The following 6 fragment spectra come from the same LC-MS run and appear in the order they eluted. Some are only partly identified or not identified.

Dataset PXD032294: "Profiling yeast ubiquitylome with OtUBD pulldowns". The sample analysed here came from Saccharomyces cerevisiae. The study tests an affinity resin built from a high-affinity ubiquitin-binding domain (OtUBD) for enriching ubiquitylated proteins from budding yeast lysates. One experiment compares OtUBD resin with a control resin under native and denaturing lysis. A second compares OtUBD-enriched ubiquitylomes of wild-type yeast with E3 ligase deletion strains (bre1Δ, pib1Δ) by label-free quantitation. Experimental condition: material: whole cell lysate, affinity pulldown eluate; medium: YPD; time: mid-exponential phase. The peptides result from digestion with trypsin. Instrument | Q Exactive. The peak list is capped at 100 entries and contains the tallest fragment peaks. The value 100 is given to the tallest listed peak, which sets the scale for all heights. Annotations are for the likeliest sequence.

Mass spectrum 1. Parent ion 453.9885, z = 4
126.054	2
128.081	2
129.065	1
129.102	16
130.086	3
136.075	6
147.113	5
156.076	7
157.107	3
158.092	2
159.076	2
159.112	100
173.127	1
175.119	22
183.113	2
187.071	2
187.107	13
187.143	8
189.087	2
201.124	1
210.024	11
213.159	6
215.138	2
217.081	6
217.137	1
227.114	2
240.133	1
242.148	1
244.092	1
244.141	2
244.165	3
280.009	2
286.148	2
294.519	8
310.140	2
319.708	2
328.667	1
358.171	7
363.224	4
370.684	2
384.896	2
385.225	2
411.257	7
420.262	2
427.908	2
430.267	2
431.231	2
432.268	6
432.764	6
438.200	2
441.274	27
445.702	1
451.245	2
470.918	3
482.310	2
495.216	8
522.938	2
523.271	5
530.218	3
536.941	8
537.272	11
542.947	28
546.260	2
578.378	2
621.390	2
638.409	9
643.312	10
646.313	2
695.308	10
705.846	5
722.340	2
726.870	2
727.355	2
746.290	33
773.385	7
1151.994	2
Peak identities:
m/z 157.107: y1-H2O
m/z 158.092: y1-NH3
m/z 159.112: a2
m/z 173.127: internal VT-CO
m/z 175.119: y1
m/z 183.113: internal VT-H2O
m/z 187.107: b2
m/z 189.087: internal TD-CO
m/z 201.124: internal VT
m/z 217.081: internal TD
m/z 244.141: internal SR
m/z 286.148: internal ER
m/z 294.519: y7+++
m/z 319.708: y5++
m/z 384.896: y9+++
m/z 427.908: y10+++
m/z 432.268: y7-H2O++
m/z 432.764: y7-NH3++
m/z 441.274: y7++
m/z 470.918: y11+++
m/z 530.218: internal DEER
m/z 542.947: y13+++
m/z 638.409: y5
Peptide call: SVTDEERDSRPPIRR
P(correct): 0.75
Other possibilities: n/a

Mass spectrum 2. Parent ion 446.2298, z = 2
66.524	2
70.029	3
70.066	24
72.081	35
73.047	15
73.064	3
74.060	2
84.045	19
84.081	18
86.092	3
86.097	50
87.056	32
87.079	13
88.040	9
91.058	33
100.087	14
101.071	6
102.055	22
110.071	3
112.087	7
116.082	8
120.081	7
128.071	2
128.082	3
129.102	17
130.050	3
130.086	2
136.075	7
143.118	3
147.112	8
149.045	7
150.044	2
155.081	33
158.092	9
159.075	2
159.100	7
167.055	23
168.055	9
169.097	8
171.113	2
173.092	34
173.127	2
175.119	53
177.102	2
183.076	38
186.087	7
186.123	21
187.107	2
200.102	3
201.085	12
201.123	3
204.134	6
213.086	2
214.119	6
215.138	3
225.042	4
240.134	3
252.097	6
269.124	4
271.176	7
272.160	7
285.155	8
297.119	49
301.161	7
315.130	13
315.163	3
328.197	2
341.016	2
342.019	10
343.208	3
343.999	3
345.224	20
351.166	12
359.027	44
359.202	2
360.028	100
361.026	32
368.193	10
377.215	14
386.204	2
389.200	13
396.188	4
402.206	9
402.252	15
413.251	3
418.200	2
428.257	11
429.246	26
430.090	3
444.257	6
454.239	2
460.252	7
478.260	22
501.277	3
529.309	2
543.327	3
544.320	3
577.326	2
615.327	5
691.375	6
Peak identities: no assignments
Peptide call: no confident match

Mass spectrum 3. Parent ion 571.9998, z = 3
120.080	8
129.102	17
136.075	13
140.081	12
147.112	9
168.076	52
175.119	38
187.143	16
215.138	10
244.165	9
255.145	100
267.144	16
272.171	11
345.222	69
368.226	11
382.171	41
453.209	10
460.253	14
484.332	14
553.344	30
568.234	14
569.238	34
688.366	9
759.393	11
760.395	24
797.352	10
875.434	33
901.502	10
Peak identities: no assignments
Peptide call: no confident match

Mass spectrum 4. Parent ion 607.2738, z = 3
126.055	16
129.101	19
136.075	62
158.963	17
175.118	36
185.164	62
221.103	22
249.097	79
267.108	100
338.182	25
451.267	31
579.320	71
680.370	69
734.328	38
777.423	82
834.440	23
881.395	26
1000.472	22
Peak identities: no assignments
Peptide call: not identified

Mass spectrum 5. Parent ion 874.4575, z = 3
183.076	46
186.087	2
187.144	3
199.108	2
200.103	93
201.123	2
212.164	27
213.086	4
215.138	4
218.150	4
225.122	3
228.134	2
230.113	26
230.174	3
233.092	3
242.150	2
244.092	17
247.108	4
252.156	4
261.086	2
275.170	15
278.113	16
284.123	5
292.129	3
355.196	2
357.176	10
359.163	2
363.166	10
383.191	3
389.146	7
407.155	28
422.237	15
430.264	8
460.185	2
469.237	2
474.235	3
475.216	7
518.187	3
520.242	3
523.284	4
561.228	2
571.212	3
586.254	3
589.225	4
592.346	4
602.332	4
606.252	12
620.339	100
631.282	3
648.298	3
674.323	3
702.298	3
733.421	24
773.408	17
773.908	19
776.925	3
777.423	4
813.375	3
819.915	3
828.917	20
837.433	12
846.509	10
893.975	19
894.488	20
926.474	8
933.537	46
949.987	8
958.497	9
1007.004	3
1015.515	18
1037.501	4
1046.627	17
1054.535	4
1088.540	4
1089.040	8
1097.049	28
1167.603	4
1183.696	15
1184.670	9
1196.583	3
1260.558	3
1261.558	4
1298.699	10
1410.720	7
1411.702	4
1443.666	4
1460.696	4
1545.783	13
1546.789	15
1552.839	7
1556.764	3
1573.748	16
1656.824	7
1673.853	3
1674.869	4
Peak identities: no assignments
Peptide call: not identified

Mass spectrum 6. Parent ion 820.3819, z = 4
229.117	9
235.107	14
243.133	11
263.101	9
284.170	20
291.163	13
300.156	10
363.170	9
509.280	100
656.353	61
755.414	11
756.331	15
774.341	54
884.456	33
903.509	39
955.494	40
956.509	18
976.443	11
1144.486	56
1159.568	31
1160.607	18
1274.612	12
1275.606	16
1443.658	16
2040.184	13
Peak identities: no assignments
Peptide call: no confident match